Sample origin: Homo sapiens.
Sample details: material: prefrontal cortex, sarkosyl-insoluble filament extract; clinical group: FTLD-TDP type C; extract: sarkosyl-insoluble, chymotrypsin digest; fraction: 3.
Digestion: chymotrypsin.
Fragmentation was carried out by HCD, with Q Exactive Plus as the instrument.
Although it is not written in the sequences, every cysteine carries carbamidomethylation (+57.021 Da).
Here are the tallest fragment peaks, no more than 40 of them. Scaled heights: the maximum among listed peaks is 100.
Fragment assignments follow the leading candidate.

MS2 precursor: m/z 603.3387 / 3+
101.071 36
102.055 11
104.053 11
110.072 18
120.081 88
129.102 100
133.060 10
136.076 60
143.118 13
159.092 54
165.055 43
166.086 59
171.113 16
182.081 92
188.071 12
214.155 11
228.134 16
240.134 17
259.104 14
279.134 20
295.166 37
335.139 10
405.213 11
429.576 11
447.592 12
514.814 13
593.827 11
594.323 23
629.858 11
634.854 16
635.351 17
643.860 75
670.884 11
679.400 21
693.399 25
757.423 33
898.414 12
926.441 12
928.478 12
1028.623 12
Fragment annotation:
* 101.071 = Q immonium
* 102.055 = E immonium
* 104.053 = M immonium
* 136.076 = Y immonium
* 182.081 = y1
* 259.104 = internal SNG
* 295.166 = y2
* 405.213 = y3-H2O
* 514.814 = b9²⁺
* 634.854 = b12-H2O²⁺
* 635.351 = b12-NH3²⁺
* 643.860 = b12²⁺
* 693.399 = b13²⁺
* 757.423 = b14²⁺
* 1028.623 = b9
Peptide call: KIKIM(ox)GELVSNGVQIY, highly likely
Monoisotopic mass: 1806.9914 Da | Error: +1.6 ppm | Explained intensity: 43% | Bonds covered: 5 of 15 | From protein: Septin-8 (SEPTIN8, Q92599) | Location: 200-215 | Neutral mass: 1806.994 Da